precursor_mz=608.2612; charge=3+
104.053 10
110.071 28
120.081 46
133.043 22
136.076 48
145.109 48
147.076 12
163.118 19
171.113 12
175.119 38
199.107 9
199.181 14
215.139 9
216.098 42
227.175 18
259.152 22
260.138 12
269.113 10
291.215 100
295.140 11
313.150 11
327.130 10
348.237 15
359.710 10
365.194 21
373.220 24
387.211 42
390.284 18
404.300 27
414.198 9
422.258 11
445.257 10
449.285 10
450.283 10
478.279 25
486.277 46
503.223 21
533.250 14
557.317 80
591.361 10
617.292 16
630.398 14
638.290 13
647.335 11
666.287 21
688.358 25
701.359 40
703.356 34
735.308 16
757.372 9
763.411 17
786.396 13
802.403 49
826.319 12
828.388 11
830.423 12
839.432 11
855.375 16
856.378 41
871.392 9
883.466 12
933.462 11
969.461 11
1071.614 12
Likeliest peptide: [+144.1021]-N[+0.9840]GEGYC[+57.0215]FM[+15.9949]GLC[+57.0215]PTR
Confidence: 0.95
Alternative assignments: none found
Modifications: an iTRAQ 4-plex tag on the N-terminus, deamidation on N1, carbamidomethylation on C6, oxidation on M8 and carbamidomethylation on C11
Theoretical neutral mass: 1821.7606 Da
Precursor error: +0.6 ppm
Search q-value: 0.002
Species: Mus musculus
Precursor neutral mass: 1821.762 Da
Order not shown by the fragments: G2-G4, F7-M8, G9-L10, P12-T13
Peak annotations: cleaved tag (145.109) | Imm-Y (136.076) | Imm-F (120.081) | y1+ (175.119) | y6+ (703.356) | y3+ (373.220) | Imm-C(cam) (133.043) | b4+ (503.223) | b5+ (666.287) | y4+ (533.250) | y7-CH4SO+ (786.396) | a5+ (638.290) | b1+ (260.138) | b6+ (826.319) | y8-CH4SO+ (933.462) | Imm-M (104.053)

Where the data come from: The sample material stems from Mus musculus. Experimental condition: material: sperm; itraq mix: Cmtm4 knockout and wild type. The protease here was trypsin. Analysis was carried out on Q Exactive.